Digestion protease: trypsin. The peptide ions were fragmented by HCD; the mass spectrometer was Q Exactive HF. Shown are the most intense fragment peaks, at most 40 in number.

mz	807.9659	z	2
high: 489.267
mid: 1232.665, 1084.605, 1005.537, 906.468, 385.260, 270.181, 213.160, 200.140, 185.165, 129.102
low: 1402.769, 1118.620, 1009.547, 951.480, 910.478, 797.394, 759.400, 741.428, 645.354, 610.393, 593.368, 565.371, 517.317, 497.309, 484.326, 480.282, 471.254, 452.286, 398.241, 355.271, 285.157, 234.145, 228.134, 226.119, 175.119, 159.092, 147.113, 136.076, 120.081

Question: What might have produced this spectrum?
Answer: VLGLNIVFNGVPSASK
Chance of being right: 99%

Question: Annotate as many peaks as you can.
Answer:
y1	147.113
y2	234.145
y5	489.267
y7	645.354
y8	759.400
y9	906.468
y10	1005.537
y11	1118.620
y12	1232.665
y14	1402.769
b2	213.160
b3	270.181
b5	497.309
b6	610.393
y1-H2O	129.102
y5-H2O	471.254
b5-NH3	480.282
b6-NH3	593.368
a2	185.165
internal LN-CO	200.140
internal LN	228.134
internal GLN	285.157
internal LGLN	398.241
imm(F)	120.081

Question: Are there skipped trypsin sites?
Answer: No, none.